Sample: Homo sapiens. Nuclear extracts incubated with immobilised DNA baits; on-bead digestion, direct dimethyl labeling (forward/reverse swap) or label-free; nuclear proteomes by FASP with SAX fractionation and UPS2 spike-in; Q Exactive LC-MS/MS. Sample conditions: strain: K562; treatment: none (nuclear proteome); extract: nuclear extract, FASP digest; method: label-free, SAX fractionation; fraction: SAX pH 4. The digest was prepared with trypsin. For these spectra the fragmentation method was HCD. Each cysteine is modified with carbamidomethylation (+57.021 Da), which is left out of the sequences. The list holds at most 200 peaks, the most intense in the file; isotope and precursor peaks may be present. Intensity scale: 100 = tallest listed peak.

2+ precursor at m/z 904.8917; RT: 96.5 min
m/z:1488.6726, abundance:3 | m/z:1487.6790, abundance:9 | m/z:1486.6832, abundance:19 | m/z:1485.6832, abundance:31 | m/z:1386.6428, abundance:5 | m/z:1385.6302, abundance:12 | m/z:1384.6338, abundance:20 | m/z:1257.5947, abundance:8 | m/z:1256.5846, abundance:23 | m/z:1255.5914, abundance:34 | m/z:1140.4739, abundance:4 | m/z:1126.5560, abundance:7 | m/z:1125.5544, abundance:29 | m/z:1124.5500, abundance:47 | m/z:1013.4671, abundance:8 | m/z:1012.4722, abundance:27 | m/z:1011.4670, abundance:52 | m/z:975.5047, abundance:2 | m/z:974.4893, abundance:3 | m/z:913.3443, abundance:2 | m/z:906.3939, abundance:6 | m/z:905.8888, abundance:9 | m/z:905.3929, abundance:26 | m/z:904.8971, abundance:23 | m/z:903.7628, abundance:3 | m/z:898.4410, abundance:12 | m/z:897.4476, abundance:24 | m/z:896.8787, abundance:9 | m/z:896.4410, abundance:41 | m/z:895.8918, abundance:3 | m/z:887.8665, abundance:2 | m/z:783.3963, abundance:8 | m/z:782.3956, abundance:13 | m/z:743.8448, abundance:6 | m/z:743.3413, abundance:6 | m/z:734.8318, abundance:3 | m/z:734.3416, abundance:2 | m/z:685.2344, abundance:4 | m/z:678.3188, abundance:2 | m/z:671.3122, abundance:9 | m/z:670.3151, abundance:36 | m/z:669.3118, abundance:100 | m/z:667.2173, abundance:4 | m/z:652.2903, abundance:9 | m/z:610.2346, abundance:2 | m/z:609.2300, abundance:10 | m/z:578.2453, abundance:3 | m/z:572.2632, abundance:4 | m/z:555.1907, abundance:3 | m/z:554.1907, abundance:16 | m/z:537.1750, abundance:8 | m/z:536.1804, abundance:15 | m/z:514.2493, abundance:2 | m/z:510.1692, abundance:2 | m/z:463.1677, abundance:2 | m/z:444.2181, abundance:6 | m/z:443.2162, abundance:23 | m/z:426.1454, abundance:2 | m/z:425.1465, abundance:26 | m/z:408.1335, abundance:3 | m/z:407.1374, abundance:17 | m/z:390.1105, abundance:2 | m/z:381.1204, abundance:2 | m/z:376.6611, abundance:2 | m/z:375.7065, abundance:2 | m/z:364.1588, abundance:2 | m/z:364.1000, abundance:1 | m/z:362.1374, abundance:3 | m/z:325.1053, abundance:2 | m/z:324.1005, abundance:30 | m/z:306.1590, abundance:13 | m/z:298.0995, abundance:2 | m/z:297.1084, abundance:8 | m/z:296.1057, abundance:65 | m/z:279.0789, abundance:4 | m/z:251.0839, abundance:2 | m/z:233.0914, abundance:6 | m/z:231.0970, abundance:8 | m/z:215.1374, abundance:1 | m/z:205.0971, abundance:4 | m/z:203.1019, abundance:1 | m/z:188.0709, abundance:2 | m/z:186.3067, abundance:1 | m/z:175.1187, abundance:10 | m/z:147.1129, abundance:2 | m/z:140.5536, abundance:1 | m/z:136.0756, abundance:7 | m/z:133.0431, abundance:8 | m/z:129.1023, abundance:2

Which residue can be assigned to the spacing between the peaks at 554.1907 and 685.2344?
Gap: 131.0437 | Match: methionine (M) | Residue mass: 131.0405

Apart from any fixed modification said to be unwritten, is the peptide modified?
None to report.

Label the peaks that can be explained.
175.1187 = y1; 306.1590 = y2; 443.2162 = y3; 572.2632 = y4; 669.3118 = y5; 782.3956 = y6; 896.4410 = y7; 1011.4670 = y8; 1124.5500 = y9; 1255.5914 = y10; 1384.6338 = y11; 1485.6832 = y12; 743.3413 = y12 2+; 324.1005 = b2; 425.1465 = b3; 554.1907 = b4; 685.2344 = b5; 913.3443 = b7; 1140.4739 = b9; 652.2903 = y5-NH3; 734.3416 = y12-H2O 2+; 734.8318 = y12-NH3 2+; 407.1374 = b3-H2O; 536.1804 = b4-H2O; 667.2173 = b5-H2O; 133.0431 = a1; 296.1057 = a2; 895.8918 = precursor-H2O 2+; 904.8971 = precursor 2+; 203.1019 = int. TE-CO; 231.0970 = int. TE; 362.1374 = int. TEM; 364.1588 = int. PEH; 136.0756 = Y immonium; 297.1084 = a2 iso1; 325.1053 = b2 iso1; 444.2181 = y3 iso1; 555.1907 = b4 iso1; 670.3151 = y5 iso1; 671.3122 = y5 iso2; 743.8448 = y12 2+ iso1; 783.3963 = y6 iso1; 897.4476 = y7 iso1; 905.3929 = precursor 2+ iso1; 905.8888 = precursor 2+ iso2; 906.3939 = precursor 2+ iso3; 1012.4722 = y8 iso1; 1013.4671 = y8 iso2; 1125.5544 = y9 iso1; 1126.5560 = y9 iso2; 1256.5846 = y10 iso1; 1257.5947 = y10 iso2; 1385.6302 = y11 iso1; 1386.6428 = y11 iso2; 1486.6832 = y12 iso1; 1487.6790 = y12 iso2; 1488.6726 = y12 iso3

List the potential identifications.
CYTEMLDNLPEHMR, probability 0.99

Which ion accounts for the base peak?
Ion: y5. m/z: 669.3118. Corresponds to the last 5 residues (PEHMR), charge 1+.

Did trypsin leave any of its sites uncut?
No site was missed.

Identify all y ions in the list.
y1, y2, y3, y4, y5, y6, y7, y8, y9, y10, y11 and y12.